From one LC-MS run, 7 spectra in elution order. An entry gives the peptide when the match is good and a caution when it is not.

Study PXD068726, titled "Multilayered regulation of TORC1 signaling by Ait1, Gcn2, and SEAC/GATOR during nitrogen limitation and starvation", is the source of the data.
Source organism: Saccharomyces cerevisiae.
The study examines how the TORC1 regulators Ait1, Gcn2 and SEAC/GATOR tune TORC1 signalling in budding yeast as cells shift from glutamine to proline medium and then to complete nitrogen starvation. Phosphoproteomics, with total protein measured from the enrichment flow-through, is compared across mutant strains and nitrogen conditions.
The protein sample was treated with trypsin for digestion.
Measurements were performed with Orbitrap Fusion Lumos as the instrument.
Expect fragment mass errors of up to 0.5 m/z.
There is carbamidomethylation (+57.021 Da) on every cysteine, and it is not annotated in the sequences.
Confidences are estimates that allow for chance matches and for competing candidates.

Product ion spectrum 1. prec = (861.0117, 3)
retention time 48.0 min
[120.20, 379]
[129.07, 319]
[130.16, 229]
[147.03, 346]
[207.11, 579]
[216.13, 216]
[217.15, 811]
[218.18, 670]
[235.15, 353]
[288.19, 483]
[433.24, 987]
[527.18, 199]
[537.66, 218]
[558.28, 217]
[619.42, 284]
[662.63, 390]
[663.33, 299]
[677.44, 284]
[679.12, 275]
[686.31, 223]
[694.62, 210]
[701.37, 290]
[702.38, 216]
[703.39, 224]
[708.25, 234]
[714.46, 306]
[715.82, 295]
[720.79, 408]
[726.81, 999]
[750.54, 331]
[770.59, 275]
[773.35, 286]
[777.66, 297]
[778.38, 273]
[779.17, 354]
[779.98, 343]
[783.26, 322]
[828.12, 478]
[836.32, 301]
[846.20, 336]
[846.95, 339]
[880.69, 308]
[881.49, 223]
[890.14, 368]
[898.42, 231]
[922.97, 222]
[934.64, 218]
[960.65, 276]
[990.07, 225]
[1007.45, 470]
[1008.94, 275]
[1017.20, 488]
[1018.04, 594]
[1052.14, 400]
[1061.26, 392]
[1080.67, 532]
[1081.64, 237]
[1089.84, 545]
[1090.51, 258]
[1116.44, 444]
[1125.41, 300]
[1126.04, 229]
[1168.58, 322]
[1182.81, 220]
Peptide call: FSAGSGSES[Phospho]HTESSRSDDEDSQAK - likely / FSAGSGSESHT[Phospho]ESSRSDDEDSQAK - long shot
Positional isomers that this scan does not fully resolve.
Organism: Saccharomyces cerevisiae
Fragment assignments, assuming the first:
147.03  y1+
218.18  y2+
433.24  y4+
677.44  y6+
619.42  y11++
662.63  y12++
783.26  y22+++
235.15  b2+
1182.81  b22++
129.07  y1-H2O+
207.11  a2+
217.15  y4++ or b2-H2O+
846.20  y15++ or b17-H3PO4++
828.12  precursor-H3PO4+++
120.20  Imm-F

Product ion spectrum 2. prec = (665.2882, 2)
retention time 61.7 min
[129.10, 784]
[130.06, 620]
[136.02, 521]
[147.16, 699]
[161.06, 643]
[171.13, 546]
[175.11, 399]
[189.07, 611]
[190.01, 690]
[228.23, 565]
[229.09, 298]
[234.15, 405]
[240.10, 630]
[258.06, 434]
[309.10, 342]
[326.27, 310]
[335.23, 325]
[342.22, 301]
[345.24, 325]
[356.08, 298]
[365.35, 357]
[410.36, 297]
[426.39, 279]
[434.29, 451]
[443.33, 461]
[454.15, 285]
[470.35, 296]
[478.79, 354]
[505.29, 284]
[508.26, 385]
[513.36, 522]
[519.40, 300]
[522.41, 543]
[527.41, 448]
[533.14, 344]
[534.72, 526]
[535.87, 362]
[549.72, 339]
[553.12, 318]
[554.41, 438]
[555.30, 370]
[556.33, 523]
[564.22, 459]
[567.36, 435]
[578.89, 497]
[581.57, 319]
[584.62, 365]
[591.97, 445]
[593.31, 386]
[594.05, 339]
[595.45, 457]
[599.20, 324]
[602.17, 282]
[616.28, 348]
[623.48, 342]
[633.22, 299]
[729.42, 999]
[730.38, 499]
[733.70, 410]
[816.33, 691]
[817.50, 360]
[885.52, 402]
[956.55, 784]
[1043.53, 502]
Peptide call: TSSASS[Phospho]PQDLEK - very likely / TSSAS[Phospho]SPQDLEK - long shot
Positional isomers that this scan does not fully resolve.
Mods: phosphorylation on S6
Organism: Saccharomyces cerevisiae
Fragment assignments, assuming the first:
147.16  y1+
729.42  y6+
365.35  y6++
189.07  b2+
434.29  b5+
129.10  y1-H2O+
356.08  y6-H2O++
885.52  y8-H3PO4+
1043.53  y10-H3PO4+
171.13  b2-H2O+
161.06  a2+
956.55  y9-H3PO4+ or b10-H3PO4+
616.28  precursor-H3PO4++
730.38  y6+ M+1

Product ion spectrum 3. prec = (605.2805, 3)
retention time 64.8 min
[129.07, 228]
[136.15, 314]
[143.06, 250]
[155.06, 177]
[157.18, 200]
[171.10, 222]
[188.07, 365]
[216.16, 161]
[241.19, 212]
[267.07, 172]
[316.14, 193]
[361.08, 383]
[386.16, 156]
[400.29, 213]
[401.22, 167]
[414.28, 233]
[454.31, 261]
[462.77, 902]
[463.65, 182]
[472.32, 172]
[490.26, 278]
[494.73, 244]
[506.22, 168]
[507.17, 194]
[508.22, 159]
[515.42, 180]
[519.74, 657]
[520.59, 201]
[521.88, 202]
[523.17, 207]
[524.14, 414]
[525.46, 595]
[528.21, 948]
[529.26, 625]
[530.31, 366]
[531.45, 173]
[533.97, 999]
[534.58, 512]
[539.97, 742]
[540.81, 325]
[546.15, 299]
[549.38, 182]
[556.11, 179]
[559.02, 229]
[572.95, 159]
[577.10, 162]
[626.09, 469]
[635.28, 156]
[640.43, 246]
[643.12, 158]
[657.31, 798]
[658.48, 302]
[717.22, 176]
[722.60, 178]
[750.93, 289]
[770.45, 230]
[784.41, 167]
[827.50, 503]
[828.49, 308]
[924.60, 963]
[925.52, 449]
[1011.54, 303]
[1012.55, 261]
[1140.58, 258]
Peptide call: NTS[Phospho]YQESPGLQERPK - likely / NTSY[Phospho]QESPGLQERPK - long shot / NT[Phospho]SYQESPGLQERPK - long shot
Positional isomers that this scan does not fully resolve.
Organism: Saccharomyces cerevisiae
Fragment assignments, assuming the first:
400.29  y3+
529.26  y4+
657.31  y5+
770.45  y6+
827.50  y7+
414.28  y7++
924.60  y8+
462.77  y8++
1011.54  y9+
506.22  y9++
1140.58  y10+
635.28  y11++
216.16  b2+
546.15  b4+
523.17  b9++
643.12  b11++
129.07  y1-H2O+
750.93  y13-H3PO4++
188.07  a2+
572.95  precursor-H3PO4+++
136.15  Imm-Y
658.48  y5+ M+1
828.49  y7+ M+1
925.52  y8+ M+1

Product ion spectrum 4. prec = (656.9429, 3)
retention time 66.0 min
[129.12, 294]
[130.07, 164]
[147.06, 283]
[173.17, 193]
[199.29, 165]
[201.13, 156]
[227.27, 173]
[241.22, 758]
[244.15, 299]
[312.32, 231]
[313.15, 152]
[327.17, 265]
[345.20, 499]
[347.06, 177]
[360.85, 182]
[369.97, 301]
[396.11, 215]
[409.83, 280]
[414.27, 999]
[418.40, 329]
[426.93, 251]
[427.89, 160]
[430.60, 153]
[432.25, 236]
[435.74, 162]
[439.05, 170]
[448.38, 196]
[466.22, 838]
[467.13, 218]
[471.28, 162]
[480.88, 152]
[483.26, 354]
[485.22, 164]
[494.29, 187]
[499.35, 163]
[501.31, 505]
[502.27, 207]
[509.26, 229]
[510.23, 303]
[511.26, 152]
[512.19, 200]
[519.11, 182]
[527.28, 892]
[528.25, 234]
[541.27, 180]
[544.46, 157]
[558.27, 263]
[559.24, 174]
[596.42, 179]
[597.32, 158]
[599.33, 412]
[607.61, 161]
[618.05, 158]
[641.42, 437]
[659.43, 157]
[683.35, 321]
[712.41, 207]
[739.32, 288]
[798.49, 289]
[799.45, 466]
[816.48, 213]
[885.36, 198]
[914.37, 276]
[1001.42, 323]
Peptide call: RSS[Phospho]TINNDSDSLS[Phospho]SPTK - long shot / RSS[Phospho]TINNDSDSLSS[Phospho]PTK - long shot / RSST[Phospho]INNDSDSLSS[Phospho]PTK - long shot / RS[Phospho]STINNDSDSLS[Phospho]SPTK - long shot
Positional isomers that this scan does not fully resolve.
Fragment assignments, assuming the first:
147.06  y1+
345.20  y3+
173.17  y3++
432.25  y4+
599.33  y5+
712.41  y6+
799.45  y7+
914.37  y8+
1001.42  y9+
244.15  b2+
512.19  b4+
739.32  b6+
327.17  y3-H2O+
527.28  b5-H3PO4+
641.42  b6-H3PO4+
435.74  b8-H3PO4++
129.12  a1+ or y1-H2O+
414.27  b4-H3PO4+ or y4-H2O+
501.31  y9++ or y5-H3PO4+

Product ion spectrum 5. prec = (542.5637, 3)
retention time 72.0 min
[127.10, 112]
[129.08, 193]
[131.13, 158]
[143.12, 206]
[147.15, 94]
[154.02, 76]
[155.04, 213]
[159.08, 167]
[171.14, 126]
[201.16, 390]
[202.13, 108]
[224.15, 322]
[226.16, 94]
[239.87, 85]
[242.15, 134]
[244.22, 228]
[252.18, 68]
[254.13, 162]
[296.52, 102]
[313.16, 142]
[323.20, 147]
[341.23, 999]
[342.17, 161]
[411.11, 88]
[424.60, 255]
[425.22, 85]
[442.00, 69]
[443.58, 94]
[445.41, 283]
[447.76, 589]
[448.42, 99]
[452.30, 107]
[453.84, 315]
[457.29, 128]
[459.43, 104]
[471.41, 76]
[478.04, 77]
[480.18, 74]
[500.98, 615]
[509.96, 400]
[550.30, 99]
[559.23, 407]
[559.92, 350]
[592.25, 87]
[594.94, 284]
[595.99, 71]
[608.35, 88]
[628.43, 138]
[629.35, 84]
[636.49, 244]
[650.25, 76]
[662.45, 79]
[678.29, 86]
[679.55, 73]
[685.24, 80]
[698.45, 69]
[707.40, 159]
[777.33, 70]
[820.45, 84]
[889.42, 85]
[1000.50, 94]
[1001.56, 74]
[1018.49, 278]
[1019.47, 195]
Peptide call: AST[Phospho]AVES[Phospho]LDNHPPK - very likely / AS[Phospho]TAVES[Phospho]LDNHPPK - long shot
Positional isomers that this scan does not fully resolve.
Mods: phosphorylation on T3 and phosphorylation on S7
Organism: Saccharomyces cerevisiae
Fragment assignments, assuming the first:
147.15  y1+
244.22  y2+
341.23  y3+
239.87  y4++
592.25  y5+
707.40  y6+
820.45  y7+
559.23  y9++
608.35  y10++
159.08  b2+
411.11  b4+
129.08  y1-H2O+
226.16  y2-H2O+
323.20  y3-H2O+
889.42  y8-H3PO4+
445.41  y8-H3PO4++
1018.49  y9-H3PO4+
242.15  b3-H3PO4+
313.16  b4-H3PO4+
131.13  a2+
509.96  precursor-H3PO4+++
1019.47  y9-H3PO4+ M+1

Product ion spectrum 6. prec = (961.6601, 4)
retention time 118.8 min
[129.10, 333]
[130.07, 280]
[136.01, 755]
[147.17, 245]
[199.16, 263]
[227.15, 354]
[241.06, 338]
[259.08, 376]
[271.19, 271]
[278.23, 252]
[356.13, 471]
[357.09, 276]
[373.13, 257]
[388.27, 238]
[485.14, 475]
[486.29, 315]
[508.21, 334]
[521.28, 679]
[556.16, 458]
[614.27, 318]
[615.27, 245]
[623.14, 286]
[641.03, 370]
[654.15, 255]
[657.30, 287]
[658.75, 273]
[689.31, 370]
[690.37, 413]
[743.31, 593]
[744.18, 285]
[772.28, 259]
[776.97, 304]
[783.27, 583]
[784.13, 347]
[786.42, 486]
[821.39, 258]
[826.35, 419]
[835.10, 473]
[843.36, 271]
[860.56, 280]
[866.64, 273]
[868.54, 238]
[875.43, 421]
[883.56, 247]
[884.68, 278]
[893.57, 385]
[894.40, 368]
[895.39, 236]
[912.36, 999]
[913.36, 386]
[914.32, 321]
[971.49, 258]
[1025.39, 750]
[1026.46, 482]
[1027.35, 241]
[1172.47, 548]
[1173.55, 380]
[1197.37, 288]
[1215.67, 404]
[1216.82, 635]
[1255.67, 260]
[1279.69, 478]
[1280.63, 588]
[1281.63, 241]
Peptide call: NRDAVTEGKS[Phospho]LEGDLTPEEEEEYFIECDDDMK - likely / NRDAVTEGKSLEGDLT[Phospho]PEEEEEYFIECDDDMK - long shot
Positional isomers that this scan does not fully resolve.
Organism: Saccharomyces cerevisiae
Fragment assignments, assuming the first:
147.17  y1+
278.23  y2+
508.21  y4+
623.14  y5+
783.27  y6+
912.36  y7+
1025.39  y8+
1172.47  y9+
271.19  b2+
657.30  b6+
786.42  b7+
843.36  b8+
971.49  b9+
776.97  b14++
129.10  y1-H2O+
826.35  b8-NH3+
835.10  b16-H3PO4++
883.56  b17-H3PO4++
136.01  Imm-Y
784.13  y6+ M+1
913.36  y7+ M+1
1026.46  y8+ M+1
1173.55  y9+ M+1

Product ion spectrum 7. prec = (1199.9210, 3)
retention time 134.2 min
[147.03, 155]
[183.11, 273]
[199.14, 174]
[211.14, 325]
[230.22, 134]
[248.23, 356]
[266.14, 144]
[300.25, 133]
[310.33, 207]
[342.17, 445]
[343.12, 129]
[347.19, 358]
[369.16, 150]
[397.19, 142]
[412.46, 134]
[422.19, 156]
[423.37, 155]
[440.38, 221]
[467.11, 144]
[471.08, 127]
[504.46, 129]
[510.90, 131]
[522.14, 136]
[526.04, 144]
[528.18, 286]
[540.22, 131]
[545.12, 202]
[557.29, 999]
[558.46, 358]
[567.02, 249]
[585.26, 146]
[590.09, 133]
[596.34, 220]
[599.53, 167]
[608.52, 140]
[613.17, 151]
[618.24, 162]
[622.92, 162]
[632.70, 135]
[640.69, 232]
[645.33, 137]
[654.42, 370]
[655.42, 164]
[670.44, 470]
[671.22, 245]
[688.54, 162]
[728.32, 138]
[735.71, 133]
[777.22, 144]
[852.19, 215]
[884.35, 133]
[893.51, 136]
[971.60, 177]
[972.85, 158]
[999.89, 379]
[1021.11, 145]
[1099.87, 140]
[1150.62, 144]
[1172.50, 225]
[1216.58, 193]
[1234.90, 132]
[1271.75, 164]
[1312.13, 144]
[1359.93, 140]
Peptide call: TSHKMS[Phospho]PTSSIIGIPEDGELS[Phospho]GNQSTILPIVTK - long shot / TSHKMS[Phospho]PTSS[Phospho]IIGIPEDGELSGNQSTILPIVTK - long shot / TSHKMS[Phospho]PTS[Phospho]SIIGIPEDGELSGNQSTILPIVTK - long shot / TSHKMS[Phospho]PT[Phospho]SSIIGIPEDGELSGNQSTILPIVTK - long shot
Positional isomers that this scan does not fully resolve.
Fragment assignments, assuming the first:
147.03  y1+
248.23  y2+
347.19  y3+
557.29  y5+
670.44  y6+
971.60  y9+
585.26  b5+
654.42  b6-H3PO4+
558.46  y5+ M+1